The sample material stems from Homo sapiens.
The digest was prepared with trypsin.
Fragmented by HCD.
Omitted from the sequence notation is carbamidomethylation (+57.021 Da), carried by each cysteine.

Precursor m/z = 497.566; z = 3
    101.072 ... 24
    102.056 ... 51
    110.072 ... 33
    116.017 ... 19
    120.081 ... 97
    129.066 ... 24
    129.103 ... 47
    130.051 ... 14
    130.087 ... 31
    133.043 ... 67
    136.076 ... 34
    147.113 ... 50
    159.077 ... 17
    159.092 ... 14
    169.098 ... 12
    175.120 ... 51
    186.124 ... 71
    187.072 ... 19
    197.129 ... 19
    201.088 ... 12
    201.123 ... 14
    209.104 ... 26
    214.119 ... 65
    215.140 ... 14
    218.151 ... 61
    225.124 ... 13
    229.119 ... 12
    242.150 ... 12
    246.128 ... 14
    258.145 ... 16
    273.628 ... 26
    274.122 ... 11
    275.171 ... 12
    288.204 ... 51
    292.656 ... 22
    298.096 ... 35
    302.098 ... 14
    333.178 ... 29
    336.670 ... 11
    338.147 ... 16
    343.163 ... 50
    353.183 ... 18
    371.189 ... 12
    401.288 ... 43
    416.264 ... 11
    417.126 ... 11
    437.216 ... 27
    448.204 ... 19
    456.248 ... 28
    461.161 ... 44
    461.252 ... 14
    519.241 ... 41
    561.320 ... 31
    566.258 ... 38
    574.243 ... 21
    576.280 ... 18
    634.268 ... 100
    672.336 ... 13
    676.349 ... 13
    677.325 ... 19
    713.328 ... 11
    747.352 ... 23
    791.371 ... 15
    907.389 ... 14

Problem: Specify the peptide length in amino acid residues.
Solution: Number of residues: 13.

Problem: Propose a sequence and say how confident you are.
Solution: NVELQCLDADDAK
Confidence in the match: 0.99

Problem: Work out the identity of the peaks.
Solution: 147.11 [y1], 218.15 [y2], 333.18 [y3], 448.20 [y4], 519.24 [y5], 634.27 [y6], 747.35 [y7], 907.39 [y8], 214.12 [b2], 343.16 [b3], 456.25 [b4], 129.10 [y1-18], 130.09 [y1-17], 201.12 [y2-17], 566.26 [y10-17^2], 186.12 [a2], 302.10 [internal-DAD], 417.13 [internal-DADD], 101.07 [immonium Q], 102.06 [immonium E], 133.04 [immonium C(cam)]

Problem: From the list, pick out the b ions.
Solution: b2, b3 and b4.